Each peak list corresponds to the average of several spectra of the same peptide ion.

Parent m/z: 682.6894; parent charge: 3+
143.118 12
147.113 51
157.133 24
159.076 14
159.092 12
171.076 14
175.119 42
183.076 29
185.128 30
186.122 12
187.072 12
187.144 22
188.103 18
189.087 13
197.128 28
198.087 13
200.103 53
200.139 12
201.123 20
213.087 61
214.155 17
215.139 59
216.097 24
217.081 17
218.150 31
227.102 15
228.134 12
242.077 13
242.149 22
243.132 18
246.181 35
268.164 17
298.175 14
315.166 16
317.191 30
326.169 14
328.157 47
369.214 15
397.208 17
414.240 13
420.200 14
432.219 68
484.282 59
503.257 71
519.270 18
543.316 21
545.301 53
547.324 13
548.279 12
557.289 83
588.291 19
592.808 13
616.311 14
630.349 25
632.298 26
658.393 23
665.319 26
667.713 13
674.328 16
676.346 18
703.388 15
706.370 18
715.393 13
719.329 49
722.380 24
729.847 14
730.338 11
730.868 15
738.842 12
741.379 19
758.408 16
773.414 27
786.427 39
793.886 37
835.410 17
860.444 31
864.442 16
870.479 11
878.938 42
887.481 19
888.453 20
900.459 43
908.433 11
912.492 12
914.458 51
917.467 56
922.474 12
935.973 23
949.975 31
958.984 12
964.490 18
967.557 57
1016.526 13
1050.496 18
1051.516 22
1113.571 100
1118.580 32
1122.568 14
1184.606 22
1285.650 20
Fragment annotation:
* 175.119 = y1
* 432.219 = y3
* 545.301 = y4
* 658.393 = y5
* 773.414 = y6
* 860.444 = y7
* 917.467 = y8
* 216.097 = b2
* 315.166 = b3
* 198.087 = b2-H2O
* 397.208 = b4-NH3
* 188.103 = a2
Likeliest peptide: NTVVIMTS[Propionyl]NLGSDLIQER (99%)
Mods: propionylation on S8
Chemical formula: C86H148N24O31S
Intensity explained: 15%
Bond coverage: 9 of 17
Protein: Chaperone protein ClpB (clpB, P63284)
Residues: 711-728

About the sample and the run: The sample was obtained from Escherichia coli. Fragmentation mode: HCD.